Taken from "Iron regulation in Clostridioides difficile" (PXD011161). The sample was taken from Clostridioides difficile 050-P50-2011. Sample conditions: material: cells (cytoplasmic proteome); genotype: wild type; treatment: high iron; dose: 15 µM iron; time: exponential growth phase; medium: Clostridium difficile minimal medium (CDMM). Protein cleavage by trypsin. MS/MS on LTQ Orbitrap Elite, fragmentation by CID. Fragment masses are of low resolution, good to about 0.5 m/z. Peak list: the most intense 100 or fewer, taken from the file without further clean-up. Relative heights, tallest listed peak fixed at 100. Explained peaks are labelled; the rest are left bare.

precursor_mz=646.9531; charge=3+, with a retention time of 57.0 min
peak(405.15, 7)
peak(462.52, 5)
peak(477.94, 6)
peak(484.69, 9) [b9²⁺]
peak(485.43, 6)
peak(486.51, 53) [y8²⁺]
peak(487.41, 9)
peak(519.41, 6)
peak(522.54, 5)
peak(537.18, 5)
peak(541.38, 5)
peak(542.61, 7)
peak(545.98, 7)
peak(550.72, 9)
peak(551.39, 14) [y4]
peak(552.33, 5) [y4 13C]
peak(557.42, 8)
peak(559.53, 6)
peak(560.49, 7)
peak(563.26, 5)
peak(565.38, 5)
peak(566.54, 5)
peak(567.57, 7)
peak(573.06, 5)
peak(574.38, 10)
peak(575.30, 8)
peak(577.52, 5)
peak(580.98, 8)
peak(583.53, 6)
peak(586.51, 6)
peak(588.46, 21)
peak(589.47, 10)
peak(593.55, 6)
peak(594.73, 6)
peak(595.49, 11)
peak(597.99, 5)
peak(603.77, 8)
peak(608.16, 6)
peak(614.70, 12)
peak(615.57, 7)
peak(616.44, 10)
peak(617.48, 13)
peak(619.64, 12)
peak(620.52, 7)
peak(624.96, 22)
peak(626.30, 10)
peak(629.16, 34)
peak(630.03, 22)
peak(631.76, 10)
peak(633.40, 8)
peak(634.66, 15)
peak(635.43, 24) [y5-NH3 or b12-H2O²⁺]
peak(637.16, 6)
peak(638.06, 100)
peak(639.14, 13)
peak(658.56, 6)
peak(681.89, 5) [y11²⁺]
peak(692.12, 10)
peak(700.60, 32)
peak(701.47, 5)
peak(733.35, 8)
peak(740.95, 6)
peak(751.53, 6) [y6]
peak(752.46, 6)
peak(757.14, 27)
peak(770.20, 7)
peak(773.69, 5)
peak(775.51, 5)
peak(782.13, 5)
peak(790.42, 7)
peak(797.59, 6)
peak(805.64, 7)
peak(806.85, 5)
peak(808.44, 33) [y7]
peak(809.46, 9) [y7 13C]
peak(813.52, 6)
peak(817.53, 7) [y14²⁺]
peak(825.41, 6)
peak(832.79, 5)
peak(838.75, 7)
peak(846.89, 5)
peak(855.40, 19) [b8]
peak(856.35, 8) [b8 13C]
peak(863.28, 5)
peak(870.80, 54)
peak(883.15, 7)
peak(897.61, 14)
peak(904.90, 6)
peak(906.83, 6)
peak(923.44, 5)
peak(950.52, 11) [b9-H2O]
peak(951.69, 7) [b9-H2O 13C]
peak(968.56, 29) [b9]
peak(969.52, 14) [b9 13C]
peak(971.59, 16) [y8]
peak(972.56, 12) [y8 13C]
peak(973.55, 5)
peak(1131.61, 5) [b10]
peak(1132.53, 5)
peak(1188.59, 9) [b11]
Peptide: GTM(+15.99)EAADYIYGVTM(+15.99)QEK [99%]
Modified residues: oxidation on M3 and oxidation on M14
Formula: C82H127N19O31S2
Share of listed intensity explained: 26%
Bond coverage: 7 of 16
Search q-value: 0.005
From protein: Chromosome partition protein Smc (smc, A0AB74R098)
Location: 1148-1164
Organism: Clostridioides difficile
Stretches of unproven order: G1-M3, E4-A6, D7-Y8, V12-T13, M14-K17